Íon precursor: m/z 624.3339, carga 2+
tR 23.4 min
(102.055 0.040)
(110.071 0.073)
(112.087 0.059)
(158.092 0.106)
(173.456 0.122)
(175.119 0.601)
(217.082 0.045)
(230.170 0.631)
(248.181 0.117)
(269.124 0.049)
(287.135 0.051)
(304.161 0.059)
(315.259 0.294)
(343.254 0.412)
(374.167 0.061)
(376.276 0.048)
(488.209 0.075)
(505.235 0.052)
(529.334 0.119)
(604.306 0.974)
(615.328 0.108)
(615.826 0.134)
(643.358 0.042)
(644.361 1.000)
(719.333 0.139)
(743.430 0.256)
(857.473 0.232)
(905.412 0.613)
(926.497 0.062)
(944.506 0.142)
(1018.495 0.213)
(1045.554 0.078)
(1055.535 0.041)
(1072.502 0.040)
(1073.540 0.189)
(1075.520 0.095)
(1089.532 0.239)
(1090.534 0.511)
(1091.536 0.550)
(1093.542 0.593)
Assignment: (tmt)-IWDVNSER - very strong, 99%
Mass error: +1.9 ppm
Intensity explained: 71%
Protein: Sperm-associated antigen 16 protein (SPAG16, Q8N0X2)
Location: 462-469
Residues the ladder does not order: none
Fragment matches:
(102.055 0.040) [immonium E]
(110.071 0.073) [?]
(112.087 0.059) [immonium R-NH3]
(158.092 0.106) [y(1)-NH3]
(173.456 0.122) [?]
(175.119 0.601) [y(1)]
(217.082 0.045) [SE internal]
(230.170 0.631) [tag ion]
(248.181 0.117) [?]
(269.124 0.049) [?]
(287.135 0.051) [y(2)-NH3]
(304.161 0.059) [y(2)]
(315.259 0.294) [a(1)]
(343.254 0.412) [b(1)]
(374.167 0.061) [y(3)-NH3]
(376.276 0.048) [?]
(488.209 0.075) [y(4)-NH3]
(505.235 0.052) [y(4)]
(529.334 0.119) [b(2)]
(604.306 0.974) [y(5)]
(615.328 0.108) [p-H2O++]
(615.826 0.134) [p-NH3++]
(643.358 0.042) [?]
(644.361 1.000) [b(3)]
(719.333 0.139) [y(6)]
(743.430 0.256) [b(4)]
(857.473 0.232) [b(5)]
(905.412 0.613) [y(7)]
(926.497 0.062) [b(6)-H2O]
(944.506 0.142) [b(6)]
(1018.495 0.213) [?]
(1045.554 0.078) [a(7)]
(1055.535 0.041) [b(7)-H2O]
(1072.502 0.040) [?]
(1073.540 0.189) [b(7)]
(1075.520 0.095) [?]
(1089.532 0.239) [?]
(1090.534 0.511) [?]
(1091.536 0.550) [?]
(1093.542 0.593) [?]

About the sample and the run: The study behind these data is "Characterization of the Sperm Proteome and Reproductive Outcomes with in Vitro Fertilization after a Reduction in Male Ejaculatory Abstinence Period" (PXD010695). The sample was prepared from Homo sapiens. Recorded for this sample: material: sperm from semen; clinical group: normal. The proteins had been digested by trypsin. Measured on Orbitrap Fusion (HCD).